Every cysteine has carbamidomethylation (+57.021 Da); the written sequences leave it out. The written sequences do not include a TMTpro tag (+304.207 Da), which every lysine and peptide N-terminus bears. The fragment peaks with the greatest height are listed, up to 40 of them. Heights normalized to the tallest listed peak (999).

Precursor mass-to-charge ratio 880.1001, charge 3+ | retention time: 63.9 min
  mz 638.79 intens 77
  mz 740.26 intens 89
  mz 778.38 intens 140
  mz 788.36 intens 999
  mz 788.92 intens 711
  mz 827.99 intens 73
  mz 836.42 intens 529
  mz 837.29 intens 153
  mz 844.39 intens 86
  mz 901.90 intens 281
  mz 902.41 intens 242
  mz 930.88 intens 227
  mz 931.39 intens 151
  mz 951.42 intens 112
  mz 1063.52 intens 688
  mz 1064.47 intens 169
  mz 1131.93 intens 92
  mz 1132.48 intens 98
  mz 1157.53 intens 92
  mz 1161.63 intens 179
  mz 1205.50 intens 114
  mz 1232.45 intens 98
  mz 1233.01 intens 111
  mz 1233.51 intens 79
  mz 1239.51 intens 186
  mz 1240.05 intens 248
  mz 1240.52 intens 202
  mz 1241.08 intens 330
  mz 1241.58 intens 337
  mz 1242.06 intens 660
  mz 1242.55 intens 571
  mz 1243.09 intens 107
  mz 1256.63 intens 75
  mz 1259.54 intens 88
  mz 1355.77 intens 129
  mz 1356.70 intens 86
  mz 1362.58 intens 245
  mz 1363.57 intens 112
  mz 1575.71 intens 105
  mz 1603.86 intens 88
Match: AMAAELGDGRPGGAEDFGSVEAAR [0.90]
PTMs: only the fixed ones | Precursor mass error: +0.3 ppm | Explained intensity: 49% | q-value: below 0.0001 | Taxon: Streptomyces formicae
What each peak is: 638.79 (b10²⁺), 778.38 (b5), 788.36 (y16²⁺), 836.42 (y8), 837.29 (y8 13C), 844.39 (b15²⁺), 901.90 (b16²⁺), 930.88 (y19²⁺), 951.42 (y9), 1063.52 (b8), 1064.47 (b8 13C), 1132.48 (y23²⁺), 1161.63 (b21²⁺), 1233.01 (b23²⁺), 1259.54 (b10-NH3), 1355.77 (b11-H2O), 1362.58 (y14), 1363.57 (y14 13C), 1575.71 (y16)

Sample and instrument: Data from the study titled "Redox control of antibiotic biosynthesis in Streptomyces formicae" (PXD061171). The biological material was derived from Streptomyces formicae. Sample details: material: whole-cell biomass; medium: SFM agar; time: 5 days growth. The digesting enzyme was trypsin. The peptide ions were fragmented by CID; the mass spectrometer was Orbitrap Eclipse. Low-resolution MS/MS; allow 0.5 m/z on fragment masses.